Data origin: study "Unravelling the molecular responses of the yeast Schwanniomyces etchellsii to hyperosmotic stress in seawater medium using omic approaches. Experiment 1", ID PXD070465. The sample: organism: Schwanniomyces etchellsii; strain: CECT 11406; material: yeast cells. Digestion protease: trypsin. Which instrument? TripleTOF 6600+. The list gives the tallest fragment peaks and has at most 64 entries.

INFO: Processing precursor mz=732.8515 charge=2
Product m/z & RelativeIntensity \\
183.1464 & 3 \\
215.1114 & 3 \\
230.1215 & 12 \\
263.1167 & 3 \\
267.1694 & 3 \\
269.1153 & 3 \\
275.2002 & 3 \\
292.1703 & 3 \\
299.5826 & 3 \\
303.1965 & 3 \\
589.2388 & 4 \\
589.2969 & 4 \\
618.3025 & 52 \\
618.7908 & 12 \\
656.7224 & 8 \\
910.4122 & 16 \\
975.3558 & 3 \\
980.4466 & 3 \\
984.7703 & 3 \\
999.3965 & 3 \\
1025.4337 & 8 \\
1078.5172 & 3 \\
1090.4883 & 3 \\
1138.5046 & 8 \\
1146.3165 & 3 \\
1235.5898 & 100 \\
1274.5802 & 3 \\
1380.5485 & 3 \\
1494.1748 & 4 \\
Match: TQPIDDSYNQGVK (90%)
Formula: C62H97N17O24
Precursor error: -0.5 ppm
Bond coverage: 3 of 12
Assigned peaks: 910.41: y8 | 1025.43: y9 | 1235.59: y11 | 618.30: y11^2